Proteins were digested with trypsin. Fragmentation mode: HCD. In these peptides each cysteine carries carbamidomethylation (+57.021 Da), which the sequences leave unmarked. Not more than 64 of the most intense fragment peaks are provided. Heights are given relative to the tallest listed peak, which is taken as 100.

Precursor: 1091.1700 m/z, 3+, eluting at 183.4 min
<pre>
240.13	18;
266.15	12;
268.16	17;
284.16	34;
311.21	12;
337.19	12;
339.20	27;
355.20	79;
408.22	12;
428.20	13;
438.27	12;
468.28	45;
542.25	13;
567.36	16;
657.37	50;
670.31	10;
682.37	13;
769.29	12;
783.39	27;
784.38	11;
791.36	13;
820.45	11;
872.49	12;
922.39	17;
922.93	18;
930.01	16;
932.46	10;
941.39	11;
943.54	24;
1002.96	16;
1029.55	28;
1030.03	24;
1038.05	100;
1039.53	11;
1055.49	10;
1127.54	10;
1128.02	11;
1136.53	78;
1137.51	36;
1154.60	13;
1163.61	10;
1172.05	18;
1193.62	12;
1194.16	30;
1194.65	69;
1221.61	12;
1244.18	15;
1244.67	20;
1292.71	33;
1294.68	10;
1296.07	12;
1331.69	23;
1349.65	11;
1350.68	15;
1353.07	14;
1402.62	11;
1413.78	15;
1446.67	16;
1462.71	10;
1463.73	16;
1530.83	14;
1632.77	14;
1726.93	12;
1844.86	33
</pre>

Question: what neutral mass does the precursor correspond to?
Multiplying (m/z − 1.00728) by 3 gives a neutral mass of 3270.488 Da.

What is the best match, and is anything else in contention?
(ac)-ALGALVDSCAPGLCPDWDSWDASKPVTNAR (prob. 99%)

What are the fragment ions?
355.20 b4, 1136.53 y20++, 657.37 y6, 468.28 b5, 284.16 b3, 1844.86 y16, 339.20 int. APGL, 943.54 y9, 1331.69 y12, 1172.05 y21++, 922.93 y16++, 268.16 int. PGL, 1446.67 y13, 1002.96 y17++, 567.36 b6, 1632.77 y14, 1353.07 y24++, 428.20 int. PGLC, 682.37 b7, 337.19 b4-H2O, 266.15 b3-H2O, 872.49 y8, 1402.62 y25++, 1128.02 y20-NH3++, 1127.54 y20-H2O++

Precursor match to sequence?
The m/z calculates to 1091.1764, so the error is -5.9 ppm.

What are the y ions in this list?
y6, y8, y9, y12, y13, y14, y16, y17, y20, y21, y24 and y25.

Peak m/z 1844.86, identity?
Ion y16 is the peak at m/z 1844.86: the last 16 residues (PDWDSWDASKPVTNAR), charge 1+.